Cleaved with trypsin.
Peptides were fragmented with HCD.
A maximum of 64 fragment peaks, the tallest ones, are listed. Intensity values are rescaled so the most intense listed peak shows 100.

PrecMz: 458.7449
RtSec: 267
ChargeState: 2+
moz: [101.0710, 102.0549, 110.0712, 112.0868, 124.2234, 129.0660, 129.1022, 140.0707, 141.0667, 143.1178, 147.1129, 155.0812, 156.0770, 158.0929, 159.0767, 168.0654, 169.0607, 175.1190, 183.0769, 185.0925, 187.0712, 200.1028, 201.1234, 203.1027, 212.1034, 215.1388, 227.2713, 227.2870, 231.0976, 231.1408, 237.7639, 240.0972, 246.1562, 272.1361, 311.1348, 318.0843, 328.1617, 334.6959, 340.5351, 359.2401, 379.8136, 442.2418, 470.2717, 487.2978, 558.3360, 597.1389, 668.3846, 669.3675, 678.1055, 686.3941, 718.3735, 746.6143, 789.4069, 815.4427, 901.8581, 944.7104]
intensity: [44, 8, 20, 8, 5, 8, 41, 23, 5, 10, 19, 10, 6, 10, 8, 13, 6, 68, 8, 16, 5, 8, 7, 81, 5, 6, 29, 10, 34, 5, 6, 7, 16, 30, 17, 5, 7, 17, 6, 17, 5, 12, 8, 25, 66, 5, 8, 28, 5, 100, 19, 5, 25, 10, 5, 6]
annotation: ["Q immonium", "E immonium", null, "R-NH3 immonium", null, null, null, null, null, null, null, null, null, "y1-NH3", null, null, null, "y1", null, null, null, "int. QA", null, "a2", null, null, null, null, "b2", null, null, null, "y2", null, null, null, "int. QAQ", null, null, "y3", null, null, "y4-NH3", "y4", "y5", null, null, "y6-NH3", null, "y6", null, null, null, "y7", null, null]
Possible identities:
1) TEQAQLAR, probability 99%
PTMs: none
Molecular formula: C37H65N13O14
Calculated mass: 915.4774 Da
Precursor error: -2.3 ppm
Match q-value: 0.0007